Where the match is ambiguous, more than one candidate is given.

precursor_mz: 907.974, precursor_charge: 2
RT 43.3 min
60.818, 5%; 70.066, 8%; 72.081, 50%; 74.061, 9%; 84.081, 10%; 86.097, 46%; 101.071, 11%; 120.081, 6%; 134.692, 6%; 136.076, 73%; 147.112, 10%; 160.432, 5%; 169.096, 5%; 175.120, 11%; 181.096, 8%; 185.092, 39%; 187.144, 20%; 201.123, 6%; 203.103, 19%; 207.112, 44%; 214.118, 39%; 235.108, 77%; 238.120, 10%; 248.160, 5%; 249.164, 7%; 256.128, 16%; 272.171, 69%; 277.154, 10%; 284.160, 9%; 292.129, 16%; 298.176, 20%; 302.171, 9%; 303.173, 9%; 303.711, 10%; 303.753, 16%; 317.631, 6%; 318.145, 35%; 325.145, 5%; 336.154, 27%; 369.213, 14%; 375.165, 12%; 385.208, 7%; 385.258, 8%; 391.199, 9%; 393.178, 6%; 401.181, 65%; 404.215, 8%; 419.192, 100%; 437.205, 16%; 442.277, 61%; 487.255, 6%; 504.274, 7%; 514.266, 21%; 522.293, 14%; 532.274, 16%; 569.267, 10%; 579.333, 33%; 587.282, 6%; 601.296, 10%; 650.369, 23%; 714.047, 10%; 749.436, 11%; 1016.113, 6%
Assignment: YATTISVNSEVAHGLPR - confident, 99%
Share of listed intensity explained: 66%
Cleavages seen: 10 of 16
From protein: Methionine aminopeptidase (map, A0A3F3GYI9)
Protein positions: 65-81
Peak identities: y1 +R = 175.120; y2 +P = 272.171; y3 +L = 385.258; y4 +G = 442.277; y5 +H = 579.333; y6 +A = 650.369; y7 +V = 749.436; b2 +YA = 235.108; b3 +T = 336.154; b4 +T = 437.205; b3-H2O = 318.145; b4-H2O = 419.192; b5-H2O = 532.274; a2 = 207.112; TT-H2O internal = 185.092; IS internal = 201.123; TT internal = 203.103; VN internal = 214.118; TIS-H2O internal = 284.160; TIS internal = 302.171; Imm-P = 70.066; Imm-V = 72.081; Imm-T = 74.061; Imm-L/I = 86.097; Imm-Y = 136.076

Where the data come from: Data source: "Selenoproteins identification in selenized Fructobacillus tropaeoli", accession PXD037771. The origin of the sample is Fructobacillus tropaeoli. Recorded for this sample: strain: CRL 2034; material: cell-free extract; medium: MRSf; time: 24 h growth; extract: size-exclusion chromatography selenium peak fraction, trypsin digest. For digestion, trypsin was used. Instrument used: Q Exactive HF. Fragmentation used: HCD.